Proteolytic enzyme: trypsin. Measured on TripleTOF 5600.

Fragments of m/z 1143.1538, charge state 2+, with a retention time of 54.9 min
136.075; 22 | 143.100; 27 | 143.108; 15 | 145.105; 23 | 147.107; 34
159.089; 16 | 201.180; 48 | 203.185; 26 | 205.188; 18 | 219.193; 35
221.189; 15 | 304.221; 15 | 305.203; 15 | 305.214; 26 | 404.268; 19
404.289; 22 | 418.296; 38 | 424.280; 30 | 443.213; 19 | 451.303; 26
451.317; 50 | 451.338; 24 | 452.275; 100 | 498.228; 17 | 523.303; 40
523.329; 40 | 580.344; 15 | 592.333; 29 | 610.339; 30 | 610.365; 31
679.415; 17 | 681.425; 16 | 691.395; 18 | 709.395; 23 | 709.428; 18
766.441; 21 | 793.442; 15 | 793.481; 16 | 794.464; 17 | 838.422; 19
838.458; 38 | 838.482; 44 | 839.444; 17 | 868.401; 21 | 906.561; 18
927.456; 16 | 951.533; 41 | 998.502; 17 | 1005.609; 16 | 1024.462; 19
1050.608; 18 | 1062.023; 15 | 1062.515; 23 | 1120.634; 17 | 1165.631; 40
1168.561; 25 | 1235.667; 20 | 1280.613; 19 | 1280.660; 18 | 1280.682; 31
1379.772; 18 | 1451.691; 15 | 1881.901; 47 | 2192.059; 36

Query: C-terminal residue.
Lysine, symbol K.

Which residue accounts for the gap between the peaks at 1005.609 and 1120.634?
Subtraction gives 115.025, which matches the residue mass of aspartate (D) (115.027).

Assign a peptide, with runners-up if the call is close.
(itraq8)-FASVELVDDVINLDK(itraq8)
Match confidence: very high, 99%

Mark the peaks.
452.275 b1, 451.317 y1, 838.482 y12 2+, 951.533 b6, 1165.631 b8, 838.458 b5, 424.280 a1, 610.339 b3, 592.333 b3-H2O, 1235.667 y8, 443.213 internal LVDD, 691.395 b4-H2O, 906.561 y5, 1050.608 b7, 1280.660 b9, 709.428 b4, 1120.634 y7, 679.415 y3, 793.481 y4, 1005.609 y6

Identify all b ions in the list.
b1, b3, b4, b5, b6, b7, b8 and b9.

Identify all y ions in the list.
y1, y3, y4, y5, y6, y7, y8 and y12.

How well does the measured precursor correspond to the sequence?
m/z calculated: 1143.1461. Resulting error: +6.8 ppm.

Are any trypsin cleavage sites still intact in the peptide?
No missed sites.